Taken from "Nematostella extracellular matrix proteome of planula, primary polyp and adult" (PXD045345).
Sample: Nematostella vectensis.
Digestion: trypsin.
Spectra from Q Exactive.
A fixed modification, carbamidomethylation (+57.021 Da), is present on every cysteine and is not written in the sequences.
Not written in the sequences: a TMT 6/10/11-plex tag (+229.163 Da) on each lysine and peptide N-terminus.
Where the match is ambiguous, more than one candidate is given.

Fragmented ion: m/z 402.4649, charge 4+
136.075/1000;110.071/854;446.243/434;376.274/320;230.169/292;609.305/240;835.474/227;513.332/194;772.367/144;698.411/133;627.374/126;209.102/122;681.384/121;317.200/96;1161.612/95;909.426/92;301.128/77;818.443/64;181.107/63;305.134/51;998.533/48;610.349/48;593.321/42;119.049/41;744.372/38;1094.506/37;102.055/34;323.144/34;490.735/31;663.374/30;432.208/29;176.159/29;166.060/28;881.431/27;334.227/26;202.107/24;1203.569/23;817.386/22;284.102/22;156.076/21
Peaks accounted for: {"Imm-E": 102.055, "Imm-H": 110.071, "Imm-Y": 136.075, "HA-CO internal": 181.107, "HA internal": 209.102, "cleaved tag": 230.169, "YH internal": 301.128, "b_1": 317.200, "HAN internal": 323.144, "y_1": 376.274, "b_2": 446.243, "b_6^2": 490.735, "y_2": 513.332, "b_3": 609.305, "y_3-NH3": 610.349, "y_3": 627.374, "y_4-NH3": 681.384, "y_4": 698.411, "a_4": 744.372, "b_4": 772.367, "y_5-NH3": 818.443, "y_5": 835.474, "a_5": 881.431, "b_5": 909.426, "y_6": 998.533, "b_7": 1094.506}
Candidates, best first:
1. SEYYHANHK (99%)
Formula: C67[13C]8H109N17[15N]2O20
Theoretical neutral mass: 1605.8305 Da
Intensity explained: 91%
Bonds covered: 8 of 8
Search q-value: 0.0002
From protein: alpha-amylase (NEMVEDRAFT_v1g244710, A7SEK4)
Position in protein: 166-174
Species: Nematostella vectensis
Observed mass: 1605.830 Da
Order taken from the database: none